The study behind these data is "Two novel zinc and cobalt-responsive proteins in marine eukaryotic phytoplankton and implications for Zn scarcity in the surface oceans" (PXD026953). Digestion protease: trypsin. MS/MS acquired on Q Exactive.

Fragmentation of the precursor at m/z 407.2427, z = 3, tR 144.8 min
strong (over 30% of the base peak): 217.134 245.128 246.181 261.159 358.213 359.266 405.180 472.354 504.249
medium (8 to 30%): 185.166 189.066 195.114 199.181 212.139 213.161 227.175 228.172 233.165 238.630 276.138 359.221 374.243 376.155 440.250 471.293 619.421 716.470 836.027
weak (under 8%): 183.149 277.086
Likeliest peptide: KM[Oxidation]EVPFLIVK
Confidence: 99%
Lower-ranked matches: n/a
Modified residues: oxidation on M2 | Formula: C58H98N12O14S | Explained intensity: 89% | Bonds covered: 7 of 9 | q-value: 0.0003 | Precursor neutral mass: 1218.706 Da
Marked peaks: internal IV-CO 185.166; internal LI-CO 199.181; b(2)-CH4SO 212.139; internal IV 213.161; internal PF-CO 217.134; internal LI 227.175; y(2)-H2O 228.172; internal FL-CO 233.165; internal PF 245.128; y(2) 246.181; internal FL 261.159; b(2) 276.138; internal M[Oxidation]E 277.086; internal PFL 358.213; y(3) 359.266; internal FLI 374.243; internal M[Oxidation]EV 376.155; b(3) 405.180; b(4)-CH4SO 440.250; y(4) 472.354; b(4) 504.249; y(5) 619.421; y(6) 716.470